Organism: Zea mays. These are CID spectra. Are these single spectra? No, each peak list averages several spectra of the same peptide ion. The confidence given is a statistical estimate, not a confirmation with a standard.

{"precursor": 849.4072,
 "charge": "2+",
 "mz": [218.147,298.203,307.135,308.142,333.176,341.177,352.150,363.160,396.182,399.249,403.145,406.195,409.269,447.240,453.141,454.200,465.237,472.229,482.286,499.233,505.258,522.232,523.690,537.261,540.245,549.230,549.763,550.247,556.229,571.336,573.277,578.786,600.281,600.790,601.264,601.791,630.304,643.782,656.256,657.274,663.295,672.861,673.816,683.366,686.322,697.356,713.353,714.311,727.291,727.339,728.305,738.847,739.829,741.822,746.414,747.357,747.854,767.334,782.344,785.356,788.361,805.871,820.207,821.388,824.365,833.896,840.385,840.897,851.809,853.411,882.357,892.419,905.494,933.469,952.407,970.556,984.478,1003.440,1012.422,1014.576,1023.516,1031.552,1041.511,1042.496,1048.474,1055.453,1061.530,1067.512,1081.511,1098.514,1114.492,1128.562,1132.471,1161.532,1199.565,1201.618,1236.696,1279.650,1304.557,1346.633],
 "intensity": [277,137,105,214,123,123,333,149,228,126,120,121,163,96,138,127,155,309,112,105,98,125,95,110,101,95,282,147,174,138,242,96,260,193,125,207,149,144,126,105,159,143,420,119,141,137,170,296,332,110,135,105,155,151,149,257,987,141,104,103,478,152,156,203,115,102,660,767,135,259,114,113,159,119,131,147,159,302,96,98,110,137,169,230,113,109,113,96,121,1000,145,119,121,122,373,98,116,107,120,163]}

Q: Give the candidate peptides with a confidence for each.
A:
1) GFFFTGGPVHNFGDAK: 0.99

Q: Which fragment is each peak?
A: y2+ = 218.147, y3+ = 333.176, internal-FTGG = 363.160, internal-FFT = 396.182, b4+ = 499.233, y5+ = 537.261, y11++ = 549.763, b5+ = 600.281, y13++ = 673.816, a7+ = 686.322, b7+ = 714.311, y14-NH3++ = 738.847, y14++ = 747.357, b15-H2O++ = 767.334, y7+ = 788.361, parent-H2O++ = 840.385, parent-NH3++ = 840.897, b9-H2O+ = 892.419, y9+ = 984.478, y10-H2O+ = 1023.516, y10+ = 1041.511, y11-NH3+ = 1081.511, y11+ = 1098.514, b11+ = 1161.532, y12+ = 1199.565, y13+ = 1346.633

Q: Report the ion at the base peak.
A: m/z 1098.514 is labelled y11+, which refers to the last 11 residues (GGPVHNFGDAK), charge 1+.